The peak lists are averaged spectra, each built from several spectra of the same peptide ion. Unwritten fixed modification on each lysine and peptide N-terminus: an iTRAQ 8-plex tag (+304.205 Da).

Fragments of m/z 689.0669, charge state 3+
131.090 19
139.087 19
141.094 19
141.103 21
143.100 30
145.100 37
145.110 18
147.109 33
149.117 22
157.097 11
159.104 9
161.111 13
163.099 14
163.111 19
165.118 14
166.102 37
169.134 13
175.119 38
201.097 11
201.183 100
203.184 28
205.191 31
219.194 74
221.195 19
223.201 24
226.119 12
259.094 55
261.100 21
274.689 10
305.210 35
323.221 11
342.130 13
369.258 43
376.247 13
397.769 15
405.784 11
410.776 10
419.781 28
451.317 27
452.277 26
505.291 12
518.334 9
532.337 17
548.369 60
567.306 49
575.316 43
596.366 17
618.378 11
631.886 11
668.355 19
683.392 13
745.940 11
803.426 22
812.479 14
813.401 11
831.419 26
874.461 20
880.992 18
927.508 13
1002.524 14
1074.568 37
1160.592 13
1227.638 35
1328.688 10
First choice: KTPQQALDTAVER - 99%
From protein: sn-glycerol-3-phosphate-binding periplasmic protein UgpB (ugpB, P0AG80); Species: Escherichia coli; Order not shown by the fragments: P3-Q4, L7-D8, T9-E12
Peak assignments:
y1 175.119
intact tag 305.210
b1^2 369.258
b2-H2O^2 410.776
b2^2 419.781
b4^2 532.337
y5 575.316
b5^2 596.366
b6^2 631.886
precursor-NH3^3 683.392
b8^2 745.940
y7 803.426
y8 874.461
y9 1002.524
y11 1227.638
y12 1328.688

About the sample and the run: This sample is of Escherichia coli origin. Tandem mass spectra were obtained by HCD.